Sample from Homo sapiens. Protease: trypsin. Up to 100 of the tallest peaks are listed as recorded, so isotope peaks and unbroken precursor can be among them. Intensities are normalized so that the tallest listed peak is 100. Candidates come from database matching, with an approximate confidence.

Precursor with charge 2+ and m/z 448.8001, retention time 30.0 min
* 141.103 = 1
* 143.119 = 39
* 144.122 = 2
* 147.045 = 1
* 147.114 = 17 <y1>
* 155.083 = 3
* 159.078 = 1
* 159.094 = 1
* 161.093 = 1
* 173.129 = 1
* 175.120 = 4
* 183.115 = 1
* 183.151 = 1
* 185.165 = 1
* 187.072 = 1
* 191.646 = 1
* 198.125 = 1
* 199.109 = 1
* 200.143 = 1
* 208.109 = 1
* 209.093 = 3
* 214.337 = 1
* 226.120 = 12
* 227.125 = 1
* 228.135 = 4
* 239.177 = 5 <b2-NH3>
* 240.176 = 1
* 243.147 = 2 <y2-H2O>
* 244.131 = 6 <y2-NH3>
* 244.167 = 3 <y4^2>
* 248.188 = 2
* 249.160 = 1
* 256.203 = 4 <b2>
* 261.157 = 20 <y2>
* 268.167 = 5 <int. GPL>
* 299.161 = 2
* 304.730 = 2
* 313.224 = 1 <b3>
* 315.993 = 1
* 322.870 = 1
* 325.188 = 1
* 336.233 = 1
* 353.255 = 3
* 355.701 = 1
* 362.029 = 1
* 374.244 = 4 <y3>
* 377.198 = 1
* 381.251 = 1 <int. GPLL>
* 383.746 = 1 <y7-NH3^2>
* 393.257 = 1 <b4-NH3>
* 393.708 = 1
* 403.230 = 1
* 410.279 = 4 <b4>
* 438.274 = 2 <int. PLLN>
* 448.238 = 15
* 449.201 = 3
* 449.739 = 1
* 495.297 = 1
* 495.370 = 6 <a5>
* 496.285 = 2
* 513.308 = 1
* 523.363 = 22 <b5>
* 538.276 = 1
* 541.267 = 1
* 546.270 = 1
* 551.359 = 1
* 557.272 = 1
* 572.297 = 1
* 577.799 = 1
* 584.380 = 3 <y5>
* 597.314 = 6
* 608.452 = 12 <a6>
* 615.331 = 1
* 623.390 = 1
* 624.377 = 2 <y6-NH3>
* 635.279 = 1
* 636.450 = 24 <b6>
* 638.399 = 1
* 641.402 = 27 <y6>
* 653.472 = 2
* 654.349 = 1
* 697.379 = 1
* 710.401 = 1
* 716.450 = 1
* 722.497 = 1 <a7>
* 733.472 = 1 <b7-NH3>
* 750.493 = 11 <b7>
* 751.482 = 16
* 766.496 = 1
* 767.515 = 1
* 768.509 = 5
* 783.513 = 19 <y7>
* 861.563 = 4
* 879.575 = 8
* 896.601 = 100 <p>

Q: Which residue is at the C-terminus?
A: Lysine, i.e. K.

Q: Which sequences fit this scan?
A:
- LK[Methyl]GPLLNK (very likely)

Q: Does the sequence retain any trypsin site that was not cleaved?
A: No missed cleavages.

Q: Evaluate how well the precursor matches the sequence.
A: A theoretical m/z of 448.8000 puts the error at +0.2 ppm.

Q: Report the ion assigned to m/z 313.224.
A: Assignment for m/z 313.224: b3, i.e. the first 3 residues (LKG), charge 1+.